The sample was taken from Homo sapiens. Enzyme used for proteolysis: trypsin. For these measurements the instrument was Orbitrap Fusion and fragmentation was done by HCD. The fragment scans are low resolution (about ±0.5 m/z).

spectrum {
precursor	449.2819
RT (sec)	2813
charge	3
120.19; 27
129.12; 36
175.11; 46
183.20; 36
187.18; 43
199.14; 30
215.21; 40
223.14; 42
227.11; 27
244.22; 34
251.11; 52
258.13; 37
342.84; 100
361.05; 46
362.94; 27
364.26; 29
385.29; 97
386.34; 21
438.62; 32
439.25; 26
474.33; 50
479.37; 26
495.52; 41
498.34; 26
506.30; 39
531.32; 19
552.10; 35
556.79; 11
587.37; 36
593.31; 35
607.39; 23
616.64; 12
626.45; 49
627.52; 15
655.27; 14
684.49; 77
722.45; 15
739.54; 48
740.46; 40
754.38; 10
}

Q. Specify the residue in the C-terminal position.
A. Arginine (R)

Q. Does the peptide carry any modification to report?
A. None to report.

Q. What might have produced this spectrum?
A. NEILHLKLPLR, probability 99%

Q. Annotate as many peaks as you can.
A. y1 175.11, b2-NH3 227.11, b2 244.22, b6 2+ 361.05, y3 385.29, y3 M+1 386.34, y7 2+ 438.62, y8 2+ 495.52, y4 498.34, y9 2+ 552.10, b5 or y10-H2O 2+ 607.39, y10 2+ 616.64, y5 626.45, y5 M+1 627.52, y6 739.54